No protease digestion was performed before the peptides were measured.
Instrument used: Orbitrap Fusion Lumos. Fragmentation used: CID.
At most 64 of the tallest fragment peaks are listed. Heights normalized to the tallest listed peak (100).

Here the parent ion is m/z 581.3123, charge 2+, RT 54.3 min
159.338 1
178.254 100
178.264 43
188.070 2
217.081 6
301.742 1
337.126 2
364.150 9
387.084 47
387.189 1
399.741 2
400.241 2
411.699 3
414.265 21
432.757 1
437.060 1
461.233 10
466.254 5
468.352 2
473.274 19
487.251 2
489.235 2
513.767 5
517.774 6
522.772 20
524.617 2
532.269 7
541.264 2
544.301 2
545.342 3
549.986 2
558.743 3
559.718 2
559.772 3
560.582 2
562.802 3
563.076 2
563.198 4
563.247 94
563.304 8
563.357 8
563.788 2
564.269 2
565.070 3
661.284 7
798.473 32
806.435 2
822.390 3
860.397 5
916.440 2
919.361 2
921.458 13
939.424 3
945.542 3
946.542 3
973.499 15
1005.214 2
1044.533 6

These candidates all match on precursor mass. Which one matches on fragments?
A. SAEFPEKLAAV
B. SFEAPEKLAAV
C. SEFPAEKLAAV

(C)
Tally of matched b and y ions: 5 for A, 8 for B and 11 for C.

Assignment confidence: near certain, 98%
Ions assigned: b2 (217.081), b3 (364.150), y8^2 (399.741), y9^2 (473.274), b9^2 (487.251), b10-H2O^2 (513.767), b10^2 (522.772), b6 (661.284), y8 (798.473), y9 (945.542), y9 M+1 (946.542), b9 (973.499), b10 (1044.533)